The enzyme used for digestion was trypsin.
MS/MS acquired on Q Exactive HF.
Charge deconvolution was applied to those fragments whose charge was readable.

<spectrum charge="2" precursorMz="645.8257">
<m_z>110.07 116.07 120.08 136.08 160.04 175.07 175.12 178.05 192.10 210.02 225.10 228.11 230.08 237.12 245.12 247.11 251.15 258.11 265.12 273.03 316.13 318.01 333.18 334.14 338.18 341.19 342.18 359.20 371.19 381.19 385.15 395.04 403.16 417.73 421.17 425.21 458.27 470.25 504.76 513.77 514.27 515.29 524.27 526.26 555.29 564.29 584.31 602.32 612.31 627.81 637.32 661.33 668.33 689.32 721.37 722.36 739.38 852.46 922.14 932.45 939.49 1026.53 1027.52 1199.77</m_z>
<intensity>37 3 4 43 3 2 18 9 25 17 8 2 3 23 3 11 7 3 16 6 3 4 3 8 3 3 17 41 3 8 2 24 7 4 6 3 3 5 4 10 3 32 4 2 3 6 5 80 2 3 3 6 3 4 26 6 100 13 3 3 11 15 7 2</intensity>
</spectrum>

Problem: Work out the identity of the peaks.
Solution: Imm-H = 110.07, Imm-Y = 136.08, internal SS = 175.07, y1 = 175.12, internal HS = 225.10, a2 = 237.12, y2-17 = 245.12, b2-18 = 247.11, internal LH = 251.15, b2 = 265.12, b3-18 = 334.14, internal SLH = 338.18, y3-18 = 341.19, y3-17 = 342.18, y3 = 359.20, internal HSGV = 381.19, y8-18^2 = 417.73, b4-18 = 421.17, internal SSLH = 425.21, y4 = 458.27, y9^2 = 470.25, y10-18^2 = 504.76, y10^2 = 513.77, y5 = 515.29, y11-18^2 = 555.29, y11^2 = 564.29, y6-18 = 584.31, y6 = 602.32, precursor-17^2 = 637.32, a6 = 661.33, b6 = 689.32, y7-18 = 721.37, y7-17 = 722.36, y7 = 739.38, y8 = 852.46, b9 = 932.45, y9 = 939.49, y10 = 1026.53

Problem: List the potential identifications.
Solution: YTSSLHSGVPSR (secure)